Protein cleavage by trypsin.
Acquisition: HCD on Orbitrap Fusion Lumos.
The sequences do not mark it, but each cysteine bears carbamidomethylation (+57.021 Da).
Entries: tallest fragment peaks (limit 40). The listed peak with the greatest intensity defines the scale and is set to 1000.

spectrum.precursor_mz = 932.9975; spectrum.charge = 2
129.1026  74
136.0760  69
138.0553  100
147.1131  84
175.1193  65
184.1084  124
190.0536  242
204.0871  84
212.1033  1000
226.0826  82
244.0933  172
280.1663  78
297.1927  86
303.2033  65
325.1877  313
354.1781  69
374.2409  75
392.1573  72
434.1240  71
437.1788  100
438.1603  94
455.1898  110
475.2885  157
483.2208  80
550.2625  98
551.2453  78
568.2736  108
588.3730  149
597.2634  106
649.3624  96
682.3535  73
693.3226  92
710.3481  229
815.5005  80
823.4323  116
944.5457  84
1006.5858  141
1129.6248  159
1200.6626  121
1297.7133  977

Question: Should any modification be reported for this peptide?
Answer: Modifications to report: none.

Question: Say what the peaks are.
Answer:
ion	m/z
y1-H2O	129.1026
y1	147.1131
int. NP-CO	184.1084
int. NP	212.1033
b2-H2O	226.0826
b2	244.0933
y3	303.2033
int. PNL	325.1877
int. PAGQ	354.1781
y4	374.2409
b4-H2O	437.1788
b4-NH3	438.1603
b4	455.1898
y5	475.2885
int. PAGQE	483.2208
b5-H2O	550.2625
b5-NH3	551.2453
b5	568.2736
y6	588.3730
int. PAGQEN	597.2634
y13^2+	649.3624
y8	815.5005
y9	944.5457
y11	1129.6248
y12	1200.6626
y13	1297.7133

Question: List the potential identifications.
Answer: ENPNLPAGQENIITAGVK
Probability correct: 99%